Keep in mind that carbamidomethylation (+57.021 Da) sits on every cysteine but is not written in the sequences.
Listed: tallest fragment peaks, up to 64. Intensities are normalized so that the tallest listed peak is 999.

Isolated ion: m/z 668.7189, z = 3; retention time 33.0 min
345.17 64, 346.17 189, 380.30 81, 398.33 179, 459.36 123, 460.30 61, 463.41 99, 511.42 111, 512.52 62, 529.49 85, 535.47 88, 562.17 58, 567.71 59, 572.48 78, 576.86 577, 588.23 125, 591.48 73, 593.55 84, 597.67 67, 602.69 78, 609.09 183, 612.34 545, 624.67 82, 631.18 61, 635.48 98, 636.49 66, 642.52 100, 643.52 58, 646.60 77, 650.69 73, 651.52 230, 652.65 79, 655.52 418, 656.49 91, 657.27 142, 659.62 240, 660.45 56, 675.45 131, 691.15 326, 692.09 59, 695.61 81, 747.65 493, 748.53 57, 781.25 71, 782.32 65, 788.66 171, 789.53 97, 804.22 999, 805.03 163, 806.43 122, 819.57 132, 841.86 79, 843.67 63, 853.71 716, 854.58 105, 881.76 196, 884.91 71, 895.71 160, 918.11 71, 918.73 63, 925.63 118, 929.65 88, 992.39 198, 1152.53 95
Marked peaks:
y(7)	675.45
y(8)	788.66
y(9)	925.63
y(9)^2	463.41
y(13)^2	591.48
y(15)^2	655.52
y(16)^2	691.15
y(17)^2	747.65
y(18)^2	804.22
y(19)^2	853.71
y(20)^3	612.34
b(4)	398.33
b(5)	511.42
b(6)	624.67
b(7)	695.61
b(14)^2	609.09
b(21)^2	929.65
y(15)-18^2	646.60
b(4)-18	380.30
y(8) isotope	789.53
Putative peptide: GIKVIIAGAGGAAHLPGMTAAK [90%]
Molecular formula: C89H154N26O24S | Share of listed intensity explained: 51% | Backbone bonds with an ion: 11 of 21 | From protein: N5-carboxyaminoimidazole ribonucleotide mutase (purE, P12044) | Residues: 57-78 | Organism: Bacillus subtilis | Precursor neutral mass: 2003.135 Da

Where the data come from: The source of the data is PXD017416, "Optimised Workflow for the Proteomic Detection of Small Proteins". Species of origin: Bacillus subtilis subsp. subtilis str. 168. Experimental condition: strain: 168 trp+; material: cells (intracellular proteins); extract: Arg-C digest; method: LTQ Orbitrap Elite, CID. Fragmentation = CID. Fragment m/z values are accurate only to about 0.5.